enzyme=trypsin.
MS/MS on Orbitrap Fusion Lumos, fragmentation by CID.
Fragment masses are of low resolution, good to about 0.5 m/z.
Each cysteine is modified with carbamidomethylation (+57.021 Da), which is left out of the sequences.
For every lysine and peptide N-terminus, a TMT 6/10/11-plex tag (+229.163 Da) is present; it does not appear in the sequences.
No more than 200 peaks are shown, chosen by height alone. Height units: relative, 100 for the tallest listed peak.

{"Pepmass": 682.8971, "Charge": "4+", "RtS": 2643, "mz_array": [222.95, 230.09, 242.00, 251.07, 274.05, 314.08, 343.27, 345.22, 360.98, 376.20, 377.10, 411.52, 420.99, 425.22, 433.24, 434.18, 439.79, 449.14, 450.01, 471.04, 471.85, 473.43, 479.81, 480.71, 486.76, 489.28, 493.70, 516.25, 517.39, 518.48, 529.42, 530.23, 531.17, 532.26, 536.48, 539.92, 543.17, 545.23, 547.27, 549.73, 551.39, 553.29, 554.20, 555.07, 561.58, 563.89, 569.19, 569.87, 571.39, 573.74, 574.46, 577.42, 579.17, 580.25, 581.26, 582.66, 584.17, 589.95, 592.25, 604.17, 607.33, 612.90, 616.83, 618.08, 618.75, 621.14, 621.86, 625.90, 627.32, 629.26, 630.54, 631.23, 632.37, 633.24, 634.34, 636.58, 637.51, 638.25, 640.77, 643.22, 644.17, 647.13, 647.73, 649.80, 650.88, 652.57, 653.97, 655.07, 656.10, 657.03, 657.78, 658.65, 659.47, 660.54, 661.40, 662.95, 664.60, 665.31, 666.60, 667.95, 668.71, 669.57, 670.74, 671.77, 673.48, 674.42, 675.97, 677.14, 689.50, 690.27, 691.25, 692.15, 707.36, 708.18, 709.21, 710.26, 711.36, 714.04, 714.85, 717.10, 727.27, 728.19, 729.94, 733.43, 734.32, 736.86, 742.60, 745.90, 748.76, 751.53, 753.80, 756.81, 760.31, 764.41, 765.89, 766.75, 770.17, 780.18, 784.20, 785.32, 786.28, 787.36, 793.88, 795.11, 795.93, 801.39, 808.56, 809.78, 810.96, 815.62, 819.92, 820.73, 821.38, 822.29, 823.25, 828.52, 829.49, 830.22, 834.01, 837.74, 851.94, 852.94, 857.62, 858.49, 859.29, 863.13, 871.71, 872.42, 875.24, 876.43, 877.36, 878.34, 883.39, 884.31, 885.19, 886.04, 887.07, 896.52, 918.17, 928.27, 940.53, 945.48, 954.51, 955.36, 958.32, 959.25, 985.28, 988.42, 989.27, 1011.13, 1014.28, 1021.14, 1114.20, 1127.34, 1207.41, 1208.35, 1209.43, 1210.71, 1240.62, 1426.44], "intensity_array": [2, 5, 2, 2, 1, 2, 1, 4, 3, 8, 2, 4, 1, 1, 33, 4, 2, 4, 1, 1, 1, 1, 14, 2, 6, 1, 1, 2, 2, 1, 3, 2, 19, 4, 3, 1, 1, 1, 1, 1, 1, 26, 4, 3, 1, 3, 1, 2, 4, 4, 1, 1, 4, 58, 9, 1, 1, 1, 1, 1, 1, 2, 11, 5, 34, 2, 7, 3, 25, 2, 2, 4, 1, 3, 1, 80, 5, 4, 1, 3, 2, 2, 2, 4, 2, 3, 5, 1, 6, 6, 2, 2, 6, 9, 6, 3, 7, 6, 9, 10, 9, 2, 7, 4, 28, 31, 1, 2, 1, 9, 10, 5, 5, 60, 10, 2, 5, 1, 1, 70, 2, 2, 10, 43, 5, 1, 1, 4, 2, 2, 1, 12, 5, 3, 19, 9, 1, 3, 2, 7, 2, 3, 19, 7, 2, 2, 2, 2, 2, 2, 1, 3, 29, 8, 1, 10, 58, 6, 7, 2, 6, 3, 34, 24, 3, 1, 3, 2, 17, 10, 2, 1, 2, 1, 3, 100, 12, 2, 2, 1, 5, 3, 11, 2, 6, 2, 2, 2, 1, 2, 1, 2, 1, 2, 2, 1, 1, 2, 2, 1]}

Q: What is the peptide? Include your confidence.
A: DADTQDKILQALHLQFGK (confidence 99%)

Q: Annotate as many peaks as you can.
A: 345.22 [b1], 376.20 [y1], 377.10 [y1 M+1], 433.24 [y2], 434.18 [y2 M+1], 479.81 [y6^2], 531.17 [b3], 532.26 [b3 M+1], 580.25 [y3], 581.26 [y3 M+1], 616.83 [b7^2], 618.75 [y12^3], 636.58 [b13^3], 673.48 [b8^2], 674.42 [b14^3], 690.27 [y4-H2O], 691.25 [y4-NH3], 692.15 [y4-NH3 M+1], 708.18 [y4], 709.21 [y4 M+1], 717.10 [b15^3], 729.94 [b9^2], 733.43 [y15^3], 760.31 [b5], 793.88 [b10^2], 821.38 [y5], 822.29 [y5 M+1], 829.49 [b11^2], 875.24 [b6], 876.43 [b6 M+1], 886.04 [b12^2], 954.51 [b13^2]

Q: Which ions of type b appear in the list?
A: b1, b3, b5, b6, b7, b8, b9, b10, b11, b12, b13, b14 and b15.

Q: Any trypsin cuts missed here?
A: It contains 1, located after K7.